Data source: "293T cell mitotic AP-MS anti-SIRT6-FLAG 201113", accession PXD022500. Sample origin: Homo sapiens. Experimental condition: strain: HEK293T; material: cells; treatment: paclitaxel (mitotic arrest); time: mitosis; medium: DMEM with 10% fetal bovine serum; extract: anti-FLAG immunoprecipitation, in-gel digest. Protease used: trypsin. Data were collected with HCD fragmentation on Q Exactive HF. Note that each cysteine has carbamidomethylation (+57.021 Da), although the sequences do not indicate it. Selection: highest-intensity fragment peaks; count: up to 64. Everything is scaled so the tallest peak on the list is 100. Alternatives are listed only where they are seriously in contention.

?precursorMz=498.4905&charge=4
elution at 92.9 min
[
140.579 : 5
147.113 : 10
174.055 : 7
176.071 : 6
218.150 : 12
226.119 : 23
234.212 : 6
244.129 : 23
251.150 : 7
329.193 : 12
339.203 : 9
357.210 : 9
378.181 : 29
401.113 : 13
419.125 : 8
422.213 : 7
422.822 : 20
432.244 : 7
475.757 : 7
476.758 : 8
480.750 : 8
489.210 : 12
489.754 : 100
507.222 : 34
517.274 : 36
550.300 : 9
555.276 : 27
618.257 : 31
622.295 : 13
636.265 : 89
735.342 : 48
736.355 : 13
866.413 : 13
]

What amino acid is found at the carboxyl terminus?
Lysine, written K.

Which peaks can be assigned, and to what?
147.113 -> y1 | 218.150 -> y2 | 378.181 -> y3 | 507.222 -> y4 | 636.265 -> y5 | 735.342 -> y6 | 244.129 -> b2 | 357.210 -> b3 | 489.754 -> b9(2+) | 555.276 -> b10(2+) | 489.210 -> y4-18 | 618.257 -> y5-18 | 226.119 -> b2-18 | 339.203 -> b3-18 | 480.750 -> b9-18(2+) | 251.150 -> int LH | 401.113 -> int EEC-18 | 419.125 -> int EEC | 422.213 -> int LHGN

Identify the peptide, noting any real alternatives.
DKLAELHGNMFVEECAK
Confidence: 0.99

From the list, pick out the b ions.
b2, b3, b9 and b10.

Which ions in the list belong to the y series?
y1, y2, y3, y4, y5 and y6.

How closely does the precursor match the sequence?
With a calculated m/z of 498.4895, the error comes to +2.0 ppm.

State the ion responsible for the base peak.
Peak at m/z 489.754, assigned b9(2+): the first 9 residues (DKLAELHGN), charge 2+.